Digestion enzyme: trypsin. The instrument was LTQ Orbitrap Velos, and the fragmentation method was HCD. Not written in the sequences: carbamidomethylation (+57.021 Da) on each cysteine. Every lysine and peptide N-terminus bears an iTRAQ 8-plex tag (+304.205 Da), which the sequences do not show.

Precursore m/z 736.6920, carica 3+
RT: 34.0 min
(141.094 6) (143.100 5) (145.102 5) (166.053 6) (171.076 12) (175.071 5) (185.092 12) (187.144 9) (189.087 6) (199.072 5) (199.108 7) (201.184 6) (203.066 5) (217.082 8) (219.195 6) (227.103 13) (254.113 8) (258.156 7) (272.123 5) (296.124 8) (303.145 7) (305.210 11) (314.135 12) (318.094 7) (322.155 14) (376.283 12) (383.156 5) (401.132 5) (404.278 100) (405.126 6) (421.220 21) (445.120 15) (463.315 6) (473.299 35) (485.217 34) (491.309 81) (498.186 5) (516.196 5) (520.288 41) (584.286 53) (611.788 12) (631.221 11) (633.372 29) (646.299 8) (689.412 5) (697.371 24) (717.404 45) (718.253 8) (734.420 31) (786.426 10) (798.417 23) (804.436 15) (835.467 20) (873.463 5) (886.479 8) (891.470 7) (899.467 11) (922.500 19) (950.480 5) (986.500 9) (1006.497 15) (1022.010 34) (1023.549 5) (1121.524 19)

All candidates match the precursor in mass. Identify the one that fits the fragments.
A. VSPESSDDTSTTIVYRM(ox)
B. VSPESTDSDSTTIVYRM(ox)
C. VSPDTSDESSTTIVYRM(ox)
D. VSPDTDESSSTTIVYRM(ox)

Candidate A, VSPESSDDTSTTIVYRM(ox).

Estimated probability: 99%
Matched peaks: {"y1": 166.053, "int(TS-H2O)": 171.076, "int(SS)": 175.071, "int(SP)": 185.092, "int(TS)": 189.087, "int(ES-H2O)": 199.072, "int(PE-CO)": 199.108, "int(SD)": 203.066, "int(ES)": 217.082, "int(PE)": 227.103, "y2-CH4SO": 258.156, "int(SPE-H2O)": 296.124, "whole tag": 305.210, "int(SPE)": 314.135, "int(SDD)": 318.094, "y2": 322.155, "a1": 376.283, "b1": 404.278, "int(SSDD)": 405.126, "y3-CH4SO": 421.220, "a2": 463.315, "b2-H2O": 473.299, "y3": 485.217, "b2": 491.309, "int(PESSD)": 516.196, "y4-CH4SO": 520.288, "y4": 584.286, "int(PESSDD)": 631.221, "y5-CH4SO": 633.372, "a4": 689.412, "y5": 697.371, "b4": 717.404, "y6-CH4SO": 734.420, "b5-H2O": 786.426, "y6": 798.417, "b5": 804.436, "y7-CH4SO": 835.467, "b6-H2O": 873.463, "b6": 891.470, "y7": 899.467, "y8-CH4SO": 922.500, "y8": 986.500, "b7": 1006.497, "b16^2": 1022.010, "y9-CH4SO": 1023.549, "b8": 1121.524}